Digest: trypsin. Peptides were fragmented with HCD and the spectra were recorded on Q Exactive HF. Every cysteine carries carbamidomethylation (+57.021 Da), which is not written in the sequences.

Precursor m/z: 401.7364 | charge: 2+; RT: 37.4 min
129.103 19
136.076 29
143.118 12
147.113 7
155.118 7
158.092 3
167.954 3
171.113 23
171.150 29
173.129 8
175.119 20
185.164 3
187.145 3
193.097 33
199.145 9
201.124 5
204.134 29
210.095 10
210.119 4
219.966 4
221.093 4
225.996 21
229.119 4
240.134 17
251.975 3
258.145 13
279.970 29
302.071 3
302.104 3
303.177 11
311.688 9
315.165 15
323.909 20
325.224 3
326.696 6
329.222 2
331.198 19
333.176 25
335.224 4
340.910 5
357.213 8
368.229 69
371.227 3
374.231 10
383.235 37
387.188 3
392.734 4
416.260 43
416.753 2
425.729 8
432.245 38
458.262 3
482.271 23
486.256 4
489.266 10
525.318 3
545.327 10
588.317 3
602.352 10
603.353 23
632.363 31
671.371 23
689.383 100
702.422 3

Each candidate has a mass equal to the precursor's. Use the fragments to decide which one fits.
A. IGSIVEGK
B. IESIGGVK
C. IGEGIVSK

A, i.e. IGSIVEGK.

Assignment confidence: 0.99
Assignments: 129.103 = y1-H2O, 143.118 = a2, 147.113 = y1, 171.113 = b2, 204.134 = y2, 240.134 = b3-H2O, 258.145 = b3, 315.165 = y3-H2O, 333.176 = y3, 357.213 = int GSIV, 371.227 = b4, 392.734 = precursor-H2O²⁺, 432.245 = y4, 545.327 = y5, 632.363 = y6, 671.371 = y7-H2O, 689.383 = y7